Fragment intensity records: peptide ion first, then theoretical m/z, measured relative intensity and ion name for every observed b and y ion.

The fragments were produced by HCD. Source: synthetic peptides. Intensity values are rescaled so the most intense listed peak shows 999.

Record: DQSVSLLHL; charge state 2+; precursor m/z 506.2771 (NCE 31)
132.102 10 [y1]
244.093 889 [b2]
269.161 919 [y2]
291.684 20 [y5^2]
331.125 220 [b3]
341.218 20 [y6^2]
382.245 280 [y3]
448.764 10 [y8^2]
495.329 130 [y4]
582.361 769 [y5]
681.429 370 [y6]
768.461 999 [y7]

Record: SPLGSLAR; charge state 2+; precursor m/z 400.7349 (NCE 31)
175.119 130 [y1]
185.092 210 [b2]
246.156 20 [y2]
357.219 180 [y7^2]
359.240 30 [y3]
446.272 80 [y4]
503.294 999 [y5]
616.378 739 [y6]
713.430 50 [y7]

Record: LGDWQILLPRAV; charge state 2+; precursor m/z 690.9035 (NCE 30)
171.113 110 [b2]
286.140 240 [b3]
442.277 999 [y4]
472.219 110 [b4]
555.361 599 [y5]
600.278 250 [b5]
668.445 789 [y6]
713.362 200 [b6]
781.529 759 [y7]
826.446 210 [b7]
909.588 450 [y8]
1095.667 160 [y9]

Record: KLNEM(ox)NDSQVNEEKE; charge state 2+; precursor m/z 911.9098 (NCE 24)
276.155 999 [y2]
405.198 666 [y3]
648.284 666 [y5]
838.383 333 [b14^2]
861.377 666 [b7]
962.443 666 [y8]
1175.536 666 [b10]

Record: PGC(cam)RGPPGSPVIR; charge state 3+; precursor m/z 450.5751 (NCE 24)
155.081 60 [b2]
175.119 70 [y1]
236.110 20 [b4^2]
242.666 200 [y4^2]
264.621 240 [b5^2]
286.182 30 [y5^2]
288.203 20 [y2]
313.147 260 [b6^2]
361.674 60 [b7^2]
363.219 20 [y7^2]
387.271 50 [y3]
390.185 100 [b8^2]
411.745 50 [y8^2]
433.701 280 [b9^2]
471.213 20 [b4]
482.227 20 [b10^2]
484.324 380 [y4]
518.307 20 [y10^2]
528.235 70 [b5]
531.761 60 [b11^2]
571.356 70 [y5]
588.303 20 [b12^2]
598.322 210 [y11^2]
625.287 10 [b6]
626.833 999 [y12^2]
628.378 180 [y6]
725.430 310 [y7]
779.362 40 [b8]
866.394 70 [b9]
879.505 20 [y9]

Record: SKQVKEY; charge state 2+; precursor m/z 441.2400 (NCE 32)
182.081 699 [y1]
216.134 799 [b2]
344.193 440 [b3]
397.724 320 [y6^2]
439.219 999 [y3]
443.261 200 [b4]
538.287 340 [y4]
571.356 100 [b5]
666.346 519 [y5]
700.399 80 [b6]

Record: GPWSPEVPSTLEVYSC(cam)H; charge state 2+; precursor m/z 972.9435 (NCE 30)
155.081 250 [b2]
156.077 200 [y1]
316.107 110 [y2]
341.161 330 [b3]
403.139 190 [y3]
428.193 410 [b4]
566.203 270 [y4]
665.271 160 [y5]
753.357 210 [b7]
759.351 100 [y13^2]
794.314 110 [y6]
907.398 70 [y7]
1095.478 70 [y9]
1192.530 999 [y10]
1291.599 100 [y11]
1517.694 430 [y13]
1604.726 100 [y14]

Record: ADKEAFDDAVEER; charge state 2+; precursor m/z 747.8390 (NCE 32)
175.119 190 [y1]
187.071 50 [b2]
304.162 270 [y2]
315.166 130 [b3]
433.204 130 [y3]
444.209 450 [b4]
515.246 220 [b5]
532.273 70 [y4]
603.310 420 [y5]
654.807 390 [y11^2]
662.314 60 [b6]
712.320 70 [y12^2]
718.337 370 [y6]
777.341 40 [b7]
833.364 450 [y7]
963.405 20 [b9]
980.432 719 [y8]
1051.469 999 [y9]
1062.474 10 [b10]
1180.512 589 [y10]
1191.516 10 [b11]
1308.607 20 [y11]

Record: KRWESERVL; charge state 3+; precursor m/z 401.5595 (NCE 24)
132.102 230 [y1]
231.170 30 [y2]
285.203 40 [b2]
300.666 150 [b4^2]
302.177 80 [y5^2]
344.182 30 [b5^2]
387.271 200 [y3]
459.738 80 [y7^2]
486.754 90 [b7^2]
516.314 400 [y4]
536.288 50 [b8^2]
537.788 939 [y8^2]
600.325 70 [b4]
603.346 999 [y5]
687.357 110 [b5]
732.389 130 [y6]
918.468 40 [y7]

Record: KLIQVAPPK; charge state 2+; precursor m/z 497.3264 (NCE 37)
147.113 60 [y1]
242.186 30 [b2]
244.166 350 [y2]
291.702 20 [b5^2]
327.221 20 [b6^2]
341.218 999 [y3]
355.270 30 [b3]
412.255 180 [y4]
483.329 50 [b4]
511.324 40 [y5]
582.397 110 [b5]
639.382 70 [y6]
653.434 200 [b6]
750.487 20 [b7]
752.466 130 [y7]
865.551 60 [y8]